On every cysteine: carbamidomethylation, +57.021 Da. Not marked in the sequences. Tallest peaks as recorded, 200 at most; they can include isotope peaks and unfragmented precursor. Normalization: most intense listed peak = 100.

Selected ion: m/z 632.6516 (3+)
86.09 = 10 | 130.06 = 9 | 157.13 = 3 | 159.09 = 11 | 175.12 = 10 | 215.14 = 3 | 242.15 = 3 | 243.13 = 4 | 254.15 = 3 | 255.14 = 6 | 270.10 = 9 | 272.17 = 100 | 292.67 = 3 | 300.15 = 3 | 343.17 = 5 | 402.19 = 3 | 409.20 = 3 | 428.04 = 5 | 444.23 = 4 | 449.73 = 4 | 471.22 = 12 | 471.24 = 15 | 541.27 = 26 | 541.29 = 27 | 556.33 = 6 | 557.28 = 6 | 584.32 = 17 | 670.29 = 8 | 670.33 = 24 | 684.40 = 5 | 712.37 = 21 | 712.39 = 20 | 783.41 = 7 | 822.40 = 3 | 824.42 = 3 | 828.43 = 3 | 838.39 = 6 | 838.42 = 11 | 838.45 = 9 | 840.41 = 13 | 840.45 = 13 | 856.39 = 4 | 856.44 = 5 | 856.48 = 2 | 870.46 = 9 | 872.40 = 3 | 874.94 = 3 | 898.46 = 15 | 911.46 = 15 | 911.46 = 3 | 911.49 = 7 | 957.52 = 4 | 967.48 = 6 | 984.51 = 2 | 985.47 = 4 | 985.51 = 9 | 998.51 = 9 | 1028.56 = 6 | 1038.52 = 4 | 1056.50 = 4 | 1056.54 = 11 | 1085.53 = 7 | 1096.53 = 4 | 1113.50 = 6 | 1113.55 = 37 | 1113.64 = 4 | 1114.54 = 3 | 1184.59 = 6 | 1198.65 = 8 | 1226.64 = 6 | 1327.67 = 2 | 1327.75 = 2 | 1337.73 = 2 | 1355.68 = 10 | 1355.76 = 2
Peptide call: RADQIQWSAGIEPGDPR (confidence 0.99)
PTMs: none | Formula: C81H126N26O27 | Bonds covered: 13 of 16 | Protein: Isocitrate lyase (aceA, P0A9G6) | Neutral mass: 1894.933 Da | Residues the ladder does not order: R1-D3, G14-D15
Peak identities: 175.12: y1 | 272.17: y2 | 444.23: y4 | 541.27: y5 | 670.33: y6 | 783.41: y7 | 840.41: y8 | 911.46: y9 | 998.51: y10 | 1184.59: y11 | 343.17: b3 | 471.22: b4 | 584.32: b5 | 292.67: b5^2+ | 712.37: b6 | 898.46: b7 | 449.73: b7^2+ | 985.47: b8 | 1056.54: b9 | 1113.55: b10 | 557.28: b10^2+ | 1226.64: b11 | 1355.68: b12 | 255.14: y2-17 | 822.40: y8-18 | 967.48: b8-18 | 1038.52: b9-18 | 1096.53: b10-17 | 870.46: a7 | 1327.67: a12 | 86.09: imm. L/I | 159.09: imm. W

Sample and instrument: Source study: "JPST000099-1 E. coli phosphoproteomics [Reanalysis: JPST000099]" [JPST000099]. Sample organism: Escherichia coli. Sample details: extract: phosphopeptide enrichment. The sample was digested using trypsin. The spectra were recorded on TripleTOF 5600.